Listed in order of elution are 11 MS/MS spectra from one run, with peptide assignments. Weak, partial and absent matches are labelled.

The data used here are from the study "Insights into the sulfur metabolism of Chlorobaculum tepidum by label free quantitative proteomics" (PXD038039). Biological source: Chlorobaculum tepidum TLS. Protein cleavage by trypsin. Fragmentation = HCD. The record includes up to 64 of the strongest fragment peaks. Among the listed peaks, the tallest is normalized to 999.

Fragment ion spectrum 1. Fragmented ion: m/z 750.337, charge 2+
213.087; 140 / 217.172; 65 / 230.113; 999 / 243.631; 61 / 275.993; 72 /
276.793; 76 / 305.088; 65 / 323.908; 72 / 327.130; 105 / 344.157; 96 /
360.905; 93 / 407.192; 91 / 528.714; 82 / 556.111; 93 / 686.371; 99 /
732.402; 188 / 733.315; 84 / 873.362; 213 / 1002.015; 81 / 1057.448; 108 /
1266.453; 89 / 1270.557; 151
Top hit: YKDYSTDPSVNPN (90%)
Residues whose order the peaks leave open: Y1-D3, Y4-D7, P8-S9, P12-N13
Annotated peaks: y2-NH3 (213.09) | y2 (230.11) | y3-NH3 (327.13) | y3 (344.16) | b3 (407.19) | b7 (873.36) | b9 (1057.45) | b11 (1270.56)

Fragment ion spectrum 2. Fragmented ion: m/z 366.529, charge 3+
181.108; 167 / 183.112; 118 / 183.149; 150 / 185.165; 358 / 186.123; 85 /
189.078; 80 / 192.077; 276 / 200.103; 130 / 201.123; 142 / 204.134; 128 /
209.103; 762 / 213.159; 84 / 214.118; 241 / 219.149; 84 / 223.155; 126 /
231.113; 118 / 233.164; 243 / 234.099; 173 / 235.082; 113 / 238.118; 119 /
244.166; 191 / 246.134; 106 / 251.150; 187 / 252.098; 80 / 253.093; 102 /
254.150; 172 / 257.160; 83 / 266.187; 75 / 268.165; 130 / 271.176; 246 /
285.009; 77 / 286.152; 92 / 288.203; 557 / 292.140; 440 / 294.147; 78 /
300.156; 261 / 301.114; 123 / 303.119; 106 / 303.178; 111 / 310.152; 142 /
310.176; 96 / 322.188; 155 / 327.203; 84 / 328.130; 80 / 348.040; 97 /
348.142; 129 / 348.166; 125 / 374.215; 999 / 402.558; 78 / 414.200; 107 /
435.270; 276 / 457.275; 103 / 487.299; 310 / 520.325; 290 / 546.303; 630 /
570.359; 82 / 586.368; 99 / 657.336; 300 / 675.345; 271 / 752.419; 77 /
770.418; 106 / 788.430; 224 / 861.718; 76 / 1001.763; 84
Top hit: TAHLEE[Dehydrated]FLR (80%); or TAHLE[Dehydrated]EFLR (5%)
Localization is not certain.
Annotated peaks (first sequence): y2-NH3 (271.18) | y2 (288.20) | b3-H2O (292.14) | b3 (310.15) | internal-AHL (322.19) | y3 (435.27) | y4 (546.30) | y5-H2O (657.34) | y5 (675.35) | y6-H2O (770.42) | y6 (788.43)

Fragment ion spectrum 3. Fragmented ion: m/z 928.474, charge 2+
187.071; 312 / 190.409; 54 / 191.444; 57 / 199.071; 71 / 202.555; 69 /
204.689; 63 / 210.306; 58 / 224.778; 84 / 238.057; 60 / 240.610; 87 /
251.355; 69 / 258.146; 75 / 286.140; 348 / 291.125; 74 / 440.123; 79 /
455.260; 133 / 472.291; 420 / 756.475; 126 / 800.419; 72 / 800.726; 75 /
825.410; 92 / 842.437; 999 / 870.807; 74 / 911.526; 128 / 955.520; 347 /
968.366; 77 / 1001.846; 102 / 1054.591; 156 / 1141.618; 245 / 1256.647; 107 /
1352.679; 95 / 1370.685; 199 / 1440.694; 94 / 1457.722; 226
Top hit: DAVLSNN[Deamidated]SVLPSGEPVTR (95%)
Residues whose order the peaks leave open: D1-A2, P11-E14, P15-R18
Annotated peaks: b2 (187.07) | a3 (258.15) | b3 (286.14) | y4-NH3 (455.26) | y4 (472.29) | y8-NH3 (825.41) | y8 (842.44) | y9 (955.52) | y10 (1054.59) | y11 (1141.62) | y12 (1256.65) | y13-H2O (1352.68) | y13 (1370.69) | y14-NH3 (1440.69) | y14 (1457.72)

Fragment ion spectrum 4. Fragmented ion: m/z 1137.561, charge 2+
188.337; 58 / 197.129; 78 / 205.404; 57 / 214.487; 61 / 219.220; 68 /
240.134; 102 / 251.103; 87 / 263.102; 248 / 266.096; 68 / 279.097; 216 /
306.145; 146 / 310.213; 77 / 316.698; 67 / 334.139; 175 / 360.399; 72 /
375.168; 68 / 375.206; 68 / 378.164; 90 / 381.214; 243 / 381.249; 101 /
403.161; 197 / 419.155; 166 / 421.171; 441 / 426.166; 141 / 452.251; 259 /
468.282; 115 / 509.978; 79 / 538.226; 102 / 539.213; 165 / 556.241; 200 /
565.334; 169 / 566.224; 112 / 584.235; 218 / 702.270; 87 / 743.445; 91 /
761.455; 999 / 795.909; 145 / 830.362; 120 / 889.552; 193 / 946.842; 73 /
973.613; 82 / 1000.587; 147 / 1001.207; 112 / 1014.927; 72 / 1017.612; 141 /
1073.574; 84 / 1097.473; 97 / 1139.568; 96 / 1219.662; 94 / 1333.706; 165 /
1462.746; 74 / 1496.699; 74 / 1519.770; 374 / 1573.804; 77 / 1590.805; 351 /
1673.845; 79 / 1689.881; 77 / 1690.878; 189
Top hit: SAFDYVAGENSDQKPVLASFK at M+1 (99%)
Residues whose order the peaks leave open: S1-F3, S11-D12, P15-V16, S19-K21
Annotated peaks: internal-PV (197.13) | internal-DY-CO (251.10) | internal-FD (263.10) | internal-DY (279.10) | b3 (306.15) | internal-PVL (310.21) | internal-AFD (334.14) | internal-DYV (378.16) | y3 (381.21) | internal-PVLA (381.25) | b4-H2O (403.16) | b4 (421.17) | internal-FDY (426.17) | y4 (452.25) | internal-PVLAS (468.28) | a5 (556.24) | y5 (565.33) | b5-H2O (566.22) | b5 (584.24) | y7-H2O (743.45) | y7 (761.46) | y15++ (795.91) | y8 (889.55) | y9-NH3 (1000.59) | y9 (1017.61) | y11 (1219.66) | y12 (1333.71) | y13 (1462.75) | y14 (1519.77) | y15-NH3 (1573.80) | y15 (1590.81) | y16 (1689.88) | y16 iso1 (1690.88)

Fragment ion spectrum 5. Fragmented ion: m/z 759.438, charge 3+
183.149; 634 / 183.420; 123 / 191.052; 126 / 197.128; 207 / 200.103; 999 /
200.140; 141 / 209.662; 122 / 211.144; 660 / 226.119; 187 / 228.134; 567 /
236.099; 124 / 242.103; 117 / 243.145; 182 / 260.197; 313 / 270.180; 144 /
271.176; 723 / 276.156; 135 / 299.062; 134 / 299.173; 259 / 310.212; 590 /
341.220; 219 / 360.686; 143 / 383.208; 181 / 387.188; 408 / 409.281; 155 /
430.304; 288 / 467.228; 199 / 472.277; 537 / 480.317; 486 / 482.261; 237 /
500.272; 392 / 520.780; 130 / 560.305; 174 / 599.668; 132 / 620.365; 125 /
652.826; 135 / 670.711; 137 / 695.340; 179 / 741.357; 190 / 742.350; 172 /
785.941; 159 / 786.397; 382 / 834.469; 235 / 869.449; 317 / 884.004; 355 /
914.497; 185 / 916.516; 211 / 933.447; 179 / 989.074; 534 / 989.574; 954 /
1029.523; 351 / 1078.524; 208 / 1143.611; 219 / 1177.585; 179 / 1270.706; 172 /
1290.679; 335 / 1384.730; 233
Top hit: AAGVPIVVAINKIDKPEANVEK at M+1 (99%)
Residues whose order the peaks leave open: A1-G3, P5-I6, V8-I10, K12-I13, P16-E17, A18-V20, E21-K22
Annotated peaks: b3 (200.10) | internal-AGV (228.13) | internal-VVA (270.18) | a4 (271.18) | y2 (276.16) | b4 (299.17) | internal-VPI (310.21) | internal-VPIV (409.28) | internal-PIVVA (480.32) | y5 (560.31) | y7 (786.40) | y15++ (834.47) | y16++ (884.00) | y8 (914.50) | y18++ (989.07) | y18++ iso1 (989.57) | y9 (1029.52) | y11 (1270.71) | y12 (1384.73)

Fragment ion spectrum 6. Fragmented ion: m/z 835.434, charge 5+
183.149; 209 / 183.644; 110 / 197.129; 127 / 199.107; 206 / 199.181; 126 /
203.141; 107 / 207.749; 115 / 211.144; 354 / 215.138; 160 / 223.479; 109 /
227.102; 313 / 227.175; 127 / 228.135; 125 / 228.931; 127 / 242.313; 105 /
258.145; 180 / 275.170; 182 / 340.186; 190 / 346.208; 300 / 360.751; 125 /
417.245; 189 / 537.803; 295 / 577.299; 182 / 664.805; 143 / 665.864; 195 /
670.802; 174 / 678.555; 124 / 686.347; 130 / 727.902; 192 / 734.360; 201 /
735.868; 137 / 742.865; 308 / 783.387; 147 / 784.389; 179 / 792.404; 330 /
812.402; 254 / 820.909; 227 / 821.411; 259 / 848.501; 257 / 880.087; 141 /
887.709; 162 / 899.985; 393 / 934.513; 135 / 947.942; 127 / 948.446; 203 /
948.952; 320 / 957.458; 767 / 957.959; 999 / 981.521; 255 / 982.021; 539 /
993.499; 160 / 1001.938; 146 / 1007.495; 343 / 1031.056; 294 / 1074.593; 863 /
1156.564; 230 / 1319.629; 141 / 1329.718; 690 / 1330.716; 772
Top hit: ELGAVIHQGHQAENVGASDVVVYSSAVRPESNVEILAAQK at M+1 (90%)
Residues whose order the peaks leave open: E1-N14, A17-D19, S24-V27, R28-L36, Q39-K40
Annotated peaks: a2 (215.14) | internal-GAV (228.14) | y2-NH3 (258.15) | y2 (275.17) | y3 (346.21) | y4 (417.25) | y13++ (727.90) | b14++ (742.87) | b15-H2O++ (783.39) | b15++ (792.40) | b16-NH3++ (812.40) | b16++ (820.91) | b16++ iso1 (821.41) | y17++ (899.99) | b19-H2O++ (948.45) | b19-NH3++ (948.95) | b19++ (957.46) | b19++ iso1 (957.96) | y18++ (981.52) | y18++ iso1 (982.02) | y19++ (1031.06)

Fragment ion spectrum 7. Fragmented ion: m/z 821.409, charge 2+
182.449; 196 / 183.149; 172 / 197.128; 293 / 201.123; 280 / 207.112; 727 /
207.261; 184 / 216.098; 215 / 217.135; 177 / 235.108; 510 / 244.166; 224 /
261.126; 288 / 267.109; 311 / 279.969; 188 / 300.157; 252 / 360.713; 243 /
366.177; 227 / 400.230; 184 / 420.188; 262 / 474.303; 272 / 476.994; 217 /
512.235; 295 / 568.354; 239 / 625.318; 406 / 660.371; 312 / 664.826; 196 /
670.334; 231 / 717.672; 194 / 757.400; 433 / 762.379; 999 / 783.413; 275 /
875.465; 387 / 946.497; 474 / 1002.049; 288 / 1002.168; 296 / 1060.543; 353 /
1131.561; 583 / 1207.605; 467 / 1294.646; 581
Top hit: FSLSFNAIHLDYSK (90%)
Residues whose order the peaks leave open: F1-S2, D11-K14
Annotated peaks: internal-SL (201.12) | a2 (207.11) | b2 (235.11) | internal-HLD (366.18) | internal-SFNA (420.19) | y4 (512.24) | y5 (625.32) | y6 (762.38) | y7 (875.47) | y8 (946.50) | y9 (1060.54) | y10 (1207.61) | y11 (1294.65)

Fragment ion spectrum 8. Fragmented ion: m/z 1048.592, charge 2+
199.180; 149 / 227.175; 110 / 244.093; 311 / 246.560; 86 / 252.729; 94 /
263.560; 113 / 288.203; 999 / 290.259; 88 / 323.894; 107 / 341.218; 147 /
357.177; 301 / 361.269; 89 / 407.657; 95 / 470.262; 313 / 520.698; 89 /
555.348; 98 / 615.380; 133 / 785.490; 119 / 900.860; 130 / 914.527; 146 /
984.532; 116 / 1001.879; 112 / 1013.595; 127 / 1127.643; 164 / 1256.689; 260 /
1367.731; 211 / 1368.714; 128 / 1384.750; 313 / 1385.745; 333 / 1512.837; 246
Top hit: IINELKQENVEGIIVDLR at M+1 (99%)
Residues whose order the peaks leave open: I14-D16, L17-R18
Annotated peaks: a2 (199.18) | b2 (227.18) | internal-NE (244.09) | y2 (288.20) | b3 (341.22) | internal-INE (357.18) | b4 (470.26) | y5 (615.38) | y7 (785.49) | y8 (914.53) | y9 (1013.60) | y10 (1127.64) | y11 (1256.69) | b12 (1367.73) | y12 (1384.75) | y12 iso1 (1385.75) | y13 (1512.84)

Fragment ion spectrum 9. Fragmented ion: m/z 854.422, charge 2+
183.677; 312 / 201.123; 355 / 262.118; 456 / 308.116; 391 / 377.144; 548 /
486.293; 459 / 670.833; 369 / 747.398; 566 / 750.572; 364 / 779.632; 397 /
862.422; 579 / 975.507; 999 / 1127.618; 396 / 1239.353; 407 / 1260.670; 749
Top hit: FNDATALLDRIDSEK (90%)
Residues whose order the peaks leave open: F1-N2, T5-L7, R10-K15
Annotated peaks: b2 (262.12) | b3 (377.14) | y6 (747.40) | y7 (862.42) | y8 (975.51) | y11 (1260.67)

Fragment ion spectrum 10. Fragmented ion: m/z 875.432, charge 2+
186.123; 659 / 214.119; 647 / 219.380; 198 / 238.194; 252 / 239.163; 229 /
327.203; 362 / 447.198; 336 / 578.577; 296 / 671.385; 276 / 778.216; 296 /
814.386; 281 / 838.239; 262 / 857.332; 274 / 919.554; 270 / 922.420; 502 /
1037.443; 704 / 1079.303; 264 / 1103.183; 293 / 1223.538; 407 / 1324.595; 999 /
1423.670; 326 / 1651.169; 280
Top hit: NVLVTSVDNVMNW[Dioxidation]AR (30%); or NVLVTSVDNVM[Dioxidation]NWAR (10%)
Localization is not certain.
Annotated peaks (first sequence): a2 (186.12) | b2 (214.12) | b3 (327.20) | y3-NH3 (447.20) | y7 (922.42) | y8 (1037.44) | y10 (1223.54) | y11 (1324.60) | y12 (1423.67)

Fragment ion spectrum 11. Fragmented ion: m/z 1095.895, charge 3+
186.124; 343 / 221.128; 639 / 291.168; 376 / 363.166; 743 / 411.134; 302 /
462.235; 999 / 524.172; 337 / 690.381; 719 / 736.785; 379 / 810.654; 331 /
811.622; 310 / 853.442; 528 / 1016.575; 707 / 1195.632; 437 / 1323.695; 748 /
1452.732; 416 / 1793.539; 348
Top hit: TFNVVKDLVWDSDVTIEGATLQYGKDVSGK at M+1 (90%)
Residues whose order the peaks leave open: T1-N3, V5-V9, W10-I16, G18-A19, T20-Q22, G24-V27, S28-K30
Annotated peaks: y2-H2O (186.12) | a2 (221.13) | y3 (291.17) | b3 (363.17) | b4 (462.24) | y7 (690.38) | y8 (853.44) | b9 (1016.58) | y11 (1195.63) | y13 (1323.70) | y14 (1452.73)